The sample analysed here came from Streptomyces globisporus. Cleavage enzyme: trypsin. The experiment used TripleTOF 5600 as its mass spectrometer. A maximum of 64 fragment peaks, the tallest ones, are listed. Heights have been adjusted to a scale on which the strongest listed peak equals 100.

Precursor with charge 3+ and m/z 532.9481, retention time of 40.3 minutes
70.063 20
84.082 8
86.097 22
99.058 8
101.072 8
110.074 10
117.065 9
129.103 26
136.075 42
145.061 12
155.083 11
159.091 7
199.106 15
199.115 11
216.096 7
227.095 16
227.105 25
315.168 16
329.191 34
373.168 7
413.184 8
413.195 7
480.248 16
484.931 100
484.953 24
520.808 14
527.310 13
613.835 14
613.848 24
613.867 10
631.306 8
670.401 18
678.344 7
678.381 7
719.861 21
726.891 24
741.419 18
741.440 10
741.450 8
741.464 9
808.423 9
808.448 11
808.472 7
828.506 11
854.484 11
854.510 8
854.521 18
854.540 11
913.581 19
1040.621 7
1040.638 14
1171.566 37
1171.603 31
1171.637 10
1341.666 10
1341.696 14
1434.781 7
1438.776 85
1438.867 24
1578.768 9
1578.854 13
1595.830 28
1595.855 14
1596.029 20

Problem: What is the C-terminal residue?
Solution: R, that is, arginine.

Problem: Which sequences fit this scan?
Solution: {"GSPEWWIANVKPGR": 0.99}

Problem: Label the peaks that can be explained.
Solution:
329.191 → y3
670.401 → y6
741.440 → y7
854.521 → y8
520.808 → y9^2+
613.848 → y10^2+
726.891 → y12^2+
484.931 → y12^3+
145.061 → b2
1434.781 → y12-H2O
117.065 → a2
70.063 → P immonium
84.082 → K-NH3 immonium
86.097 → L/I immonium
159.091 → W immonium